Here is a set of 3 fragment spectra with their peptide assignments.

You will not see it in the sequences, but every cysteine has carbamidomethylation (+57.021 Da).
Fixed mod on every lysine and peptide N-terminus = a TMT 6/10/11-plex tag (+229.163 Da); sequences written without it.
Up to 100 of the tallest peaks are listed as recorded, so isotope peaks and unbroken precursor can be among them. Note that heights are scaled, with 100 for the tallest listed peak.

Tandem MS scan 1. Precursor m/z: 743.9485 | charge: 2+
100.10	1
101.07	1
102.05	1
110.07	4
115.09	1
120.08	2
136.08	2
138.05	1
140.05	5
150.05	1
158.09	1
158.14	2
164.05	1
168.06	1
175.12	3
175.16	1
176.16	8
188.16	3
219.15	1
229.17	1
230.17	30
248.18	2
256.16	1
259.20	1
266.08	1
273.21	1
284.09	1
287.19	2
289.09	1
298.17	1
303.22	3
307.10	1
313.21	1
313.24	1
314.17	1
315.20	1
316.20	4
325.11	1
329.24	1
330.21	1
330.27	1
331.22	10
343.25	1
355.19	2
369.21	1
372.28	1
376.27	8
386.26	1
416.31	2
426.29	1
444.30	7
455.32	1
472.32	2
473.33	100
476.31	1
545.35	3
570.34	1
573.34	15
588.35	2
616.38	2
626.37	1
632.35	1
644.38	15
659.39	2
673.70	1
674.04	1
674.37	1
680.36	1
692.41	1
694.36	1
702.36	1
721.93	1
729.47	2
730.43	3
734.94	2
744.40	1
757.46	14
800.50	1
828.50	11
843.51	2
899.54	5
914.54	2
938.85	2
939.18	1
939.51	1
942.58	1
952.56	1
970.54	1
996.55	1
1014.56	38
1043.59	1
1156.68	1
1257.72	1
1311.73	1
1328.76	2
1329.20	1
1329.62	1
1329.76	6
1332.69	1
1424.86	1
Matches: {"TLEALAADPK": "99%"}
Order not fixed by the main ion series: none
Peaks accounted for:
y1	376.27
y2	473.33
y3	588.35
y4	659.39
y5	730.43
y6	843.51
y7	914.54
y8	1043.59
y9	1156.68
b1	331.22
b2	444.30
b3	573.34
b4	644.38
b5	757.46
b6	828.50
b7	899.54
b8	1014.56
y2-H2O	455.32
y3-H2O	570.34
b2-H2O	426.29
b4-H2O	626.37
b8-H2O	996.55
a1	303.22
a2	416.31
a3	545.35
a4	616.38
a5	729.47
a6	800.50
parent-H2O^2+	734.94
internal ALA	256.16
internal LEA	314.17
immonium E	102.05
whole tag	230.17

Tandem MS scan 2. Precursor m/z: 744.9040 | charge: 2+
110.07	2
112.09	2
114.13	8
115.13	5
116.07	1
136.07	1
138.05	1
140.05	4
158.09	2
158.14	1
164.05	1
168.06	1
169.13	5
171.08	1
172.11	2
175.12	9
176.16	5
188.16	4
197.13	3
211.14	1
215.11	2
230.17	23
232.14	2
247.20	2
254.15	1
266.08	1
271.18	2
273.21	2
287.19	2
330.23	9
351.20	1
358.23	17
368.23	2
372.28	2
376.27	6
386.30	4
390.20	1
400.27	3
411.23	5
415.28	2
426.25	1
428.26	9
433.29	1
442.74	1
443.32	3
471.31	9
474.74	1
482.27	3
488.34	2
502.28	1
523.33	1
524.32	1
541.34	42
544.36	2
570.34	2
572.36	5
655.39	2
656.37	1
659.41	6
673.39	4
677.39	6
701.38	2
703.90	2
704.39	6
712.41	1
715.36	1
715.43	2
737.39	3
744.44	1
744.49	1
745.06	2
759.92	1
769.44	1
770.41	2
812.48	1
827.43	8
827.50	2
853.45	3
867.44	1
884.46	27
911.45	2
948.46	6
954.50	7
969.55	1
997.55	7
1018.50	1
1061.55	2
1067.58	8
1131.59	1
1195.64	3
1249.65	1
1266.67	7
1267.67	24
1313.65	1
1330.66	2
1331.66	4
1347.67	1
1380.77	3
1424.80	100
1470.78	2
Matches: {"QITM[Oxidation]NDLPVGR": "99%"}
Order not fixed by the main ion series: P8-V9
Peaks accounted for:
y1	175.12
y2	232.14
y4	428.26
y5	541.34
y5^2+	271.18
y6	656.37
y7	770.41
y9	1018.50
y10	1131.59
b1	358.23
b2	471.31
b3	572.36
b6	948.46
b7	1061.55
y1-NH3	158.09
y2-NH3	215.11
y4-NH3	411.23
y5-NH3	524.32
y8-CH4SO	853.45
y9-CH4SO	954.50
y10-CH4SO	1067.58
b4-CH4SO	655.39
b4-H2O	701.38
b5-CH4SO	769.44
b6-CH4SO	884.46
b7-CH4SO	997.55
a1	330.23
a2	443.32
a3	544.36
internal PVG	254.15
immonium R-NH3	112.09
whole tag	230.17

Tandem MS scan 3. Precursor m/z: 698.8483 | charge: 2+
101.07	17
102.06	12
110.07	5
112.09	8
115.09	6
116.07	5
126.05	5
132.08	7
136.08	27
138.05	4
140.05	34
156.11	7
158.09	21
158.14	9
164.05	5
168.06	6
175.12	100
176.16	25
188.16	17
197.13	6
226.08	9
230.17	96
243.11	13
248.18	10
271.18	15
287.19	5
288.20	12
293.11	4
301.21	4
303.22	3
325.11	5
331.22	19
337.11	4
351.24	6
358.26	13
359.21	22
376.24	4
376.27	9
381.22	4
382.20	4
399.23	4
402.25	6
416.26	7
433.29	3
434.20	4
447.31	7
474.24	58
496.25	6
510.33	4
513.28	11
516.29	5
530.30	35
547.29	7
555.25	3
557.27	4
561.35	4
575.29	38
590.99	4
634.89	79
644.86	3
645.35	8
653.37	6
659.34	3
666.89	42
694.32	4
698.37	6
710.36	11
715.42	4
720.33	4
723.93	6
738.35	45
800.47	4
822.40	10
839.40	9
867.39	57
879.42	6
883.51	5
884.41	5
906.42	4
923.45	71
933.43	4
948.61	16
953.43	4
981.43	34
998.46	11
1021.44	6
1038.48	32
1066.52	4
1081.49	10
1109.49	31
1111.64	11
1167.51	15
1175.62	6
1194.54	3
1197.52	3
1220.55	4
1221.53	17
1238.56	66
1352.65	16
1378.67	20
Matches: {"EDTYENQIR": "99%"}
Order not fixed by the main ion series: none
Peaks accounted for:
y1	175.12
y2	288.20
y3	416.26
y4	530.30
y5	659.34
y6	822.40
y7	923.45
y8	1038.48
b1	359.21
b2	474.24
b3	575.29
b4	738.35
b5	867.39
b6	981.43
b7	1109.49
y1-NH3	158.09
y2-NH3	271.18
y3-NH3	399.23
y4-NH3	513.28
y7-NH3	906.42
b3-H2O	557.27
a1	331.22
a3	547.29
a4	710.36
a5	839.40
a7	1081.49
internal NQ	243.11
internal YE	293.11
immonium Q	101.07
immonium E	102.06
immonium R-NH3	112.09
immonium Y	136.08
whole tag	230.17

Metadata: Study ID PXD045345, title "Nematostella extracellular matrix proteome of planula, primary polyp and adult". Taxon: Nematostella vectensis. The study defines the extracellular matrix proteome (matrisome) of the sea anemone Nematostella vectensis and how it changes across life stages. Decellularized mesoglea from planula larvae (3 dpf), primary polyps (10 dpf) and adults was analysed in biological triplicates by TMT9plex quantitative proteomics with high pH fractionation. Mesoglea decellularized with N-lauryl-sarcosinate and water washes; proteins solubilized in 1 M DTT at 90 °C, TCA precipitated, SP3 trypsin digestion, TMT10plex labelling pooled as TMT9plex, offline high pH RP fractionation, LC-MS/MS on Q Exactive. The enzyme used for digestion was trypsin. Acquired on Q Exactive.